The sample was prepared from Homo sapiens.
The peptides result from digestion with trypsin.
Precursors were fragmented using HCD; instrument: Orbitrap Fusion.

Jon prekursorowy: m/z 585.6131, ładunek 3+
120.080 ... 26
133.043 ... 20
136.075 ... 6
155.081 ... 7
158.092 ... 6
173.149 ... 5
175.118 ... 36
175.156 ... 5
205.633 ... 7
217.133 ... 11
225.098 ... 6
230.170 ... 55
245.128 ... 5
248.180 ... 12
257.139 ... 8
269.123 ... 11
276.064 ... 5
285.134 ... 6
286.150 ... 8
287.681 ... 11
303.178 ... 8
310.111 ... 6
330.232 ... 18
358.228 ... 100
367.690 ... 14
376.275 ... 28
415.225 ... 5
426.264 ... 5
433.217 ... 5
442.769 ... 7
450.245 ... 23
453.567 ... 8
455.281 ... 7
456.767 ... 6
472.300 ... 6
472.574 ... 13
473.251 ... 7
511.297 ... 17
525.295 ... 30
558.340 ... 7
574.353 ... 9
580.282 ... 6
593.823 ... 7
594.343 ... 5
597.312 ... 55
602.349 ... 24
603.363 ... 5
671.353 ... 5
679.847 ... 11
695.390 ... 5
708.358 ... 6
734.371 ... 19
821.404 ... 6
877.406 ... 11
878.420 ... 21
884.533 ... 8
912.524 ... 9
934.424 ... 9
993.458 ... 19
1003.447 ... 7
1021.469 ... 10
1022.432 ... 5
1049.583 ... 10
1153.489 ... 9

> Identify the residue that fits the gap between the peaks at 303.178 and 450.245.
Between the peaks lies a gap of 147.067, matching phenylalanine (F), for which the residue mass is 147.068.

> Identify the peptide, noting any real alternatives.
1) [+229.1629]-QPFC[+57.0215]DGSHFFQR	almost certain

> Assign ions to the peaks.
120.08 [immonium F] | 133.04 [immonium C(cam)] | 158.09 [y1-NH3] | 175.12 [y1] | 217.13 [internal PF-CO] | 225.10 [internal SH] | 230.17 [cleaved tag] | 245.13 [internal PF] | 257.14 [internal HF-CO] | 276.06 [internal C[+57.0215]D] | 285.13 [internal HF] | 286.15 [y2-NH3] | 303.18 [y2] | 330.23 [a1] | 358.23 [b1] | 367.69 [y5^2] | 433.22 [y3-NH3] | 450.25 [y3] | 455.28 [b2] | 574.35 [a3] | 580.28 [y4-NH3] | 597.31 [y4] | 602.35 [b3] | 734.37 [y5] | 821.40 [y6] | 877.41 [b5] | 878.42 [y7] | 934.42 [b6] | 993.46 [y8] | 1003.45 [b7-H2O] | 1153.49 [y9]

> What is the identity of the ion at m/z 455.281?
The identity of the m/z 455.281 peak is b2: the first 2 residues (QP), charge 1+.